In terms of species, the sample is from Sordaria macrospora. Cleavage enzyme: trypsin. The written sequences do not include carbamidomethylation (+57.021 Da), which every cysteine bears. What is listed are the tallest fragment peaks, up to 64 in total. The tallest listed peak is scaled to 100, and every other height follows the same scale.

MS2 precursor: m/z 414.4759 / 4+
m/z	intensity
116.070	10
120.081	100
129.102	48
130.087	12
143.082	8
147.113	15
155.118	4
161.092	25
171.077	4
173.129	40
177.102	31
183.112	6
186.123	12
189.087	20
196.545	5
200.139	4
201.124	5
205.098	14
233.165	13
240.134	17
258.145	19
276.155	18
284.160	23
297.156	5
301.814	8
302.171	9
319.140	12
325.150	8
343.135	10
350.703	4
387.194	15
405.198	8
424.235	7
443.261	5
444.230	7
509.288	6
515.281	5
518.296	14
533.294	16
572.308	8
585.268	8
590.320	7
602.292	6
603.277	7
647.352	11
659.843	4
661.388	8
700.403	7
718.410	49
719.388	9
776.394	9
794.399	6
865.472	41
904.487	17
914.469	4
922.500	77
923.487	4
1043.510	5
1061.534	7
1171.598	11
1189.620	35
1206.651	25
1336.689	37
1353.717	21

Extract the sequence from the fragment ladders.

Precursor: m/z 414.4759; charge: 4+; neutral mass: 1653.874 Da.

y series (read from the C-terminus; start 19.018, water plus a proton):
y1 147.113: +128.095 = K
y2 276.155: +129.042 = E
y3 405.198: +129.043 = E
y4 533.294: +128.096 = K
y5 661.388: +128.094 = K
y6 718.410: +57.022 = G
y7 865.472: +147.062 = F
y8 922.500: +57.028 = G
y? 1206.651: +284.151 = a gap, perhaps Q + R
y? 1353.717: +147.066 = F
MH+ exceeds the last y ion by 301.16, corresponding to a gap, left open

From the N-terminus, the b series, with one proton (1.007) as its origin:
b2 189.087: +188.080 = a gap, perhaps G + M, or S + T
b3 302.171: +113.084 = L/I

These singly charged ions give only part of the sequence: {188.080}LF{284.151}GFGKKEEK. Each L may be isoleucine.

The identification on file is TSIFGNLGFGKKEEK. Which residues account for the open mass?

188.080 = TS (calculated 188.080)
284.151 = GNL (calculated 284.148)
Whole peptide: calculated 1653.873 Da, measured 1653.874.

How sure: confident, 99%
Ion assignments:
120.08  Imm-F
129.10  y1-H2O
130.09  y1-NH3
147.11  y1
161.09  a2
171.08  b2-H2O
173.13  SI-CO internal
177.10  FG-CO internal
183.11  SI-H2O internal
186.12  GK internal
189.09  b2
201.12  SI internal
205.10  FG internal
258.15  y2-H2O
276.16  y2
284.16  b3-H2O
302.17  b3
319.14  FGN internal
350.70  y6-H2O^2
405.20  y3
424.24  y7-H2O^2
443.26  GKKE internal
509.29  y9-H2O^2
515.28  y4-H2O
518.30  y9^2
533.29  y4
602.29  b6-H2O
603.28  b6-NH3
661.39  y5
700.40  y6-H2O
718.41  y6
865.47  y7
904.49  y8-H2O
922.50  y8
1189.62  y11-NH3
1206.65  y11
1336.69  y12-NH3
1353.72  y12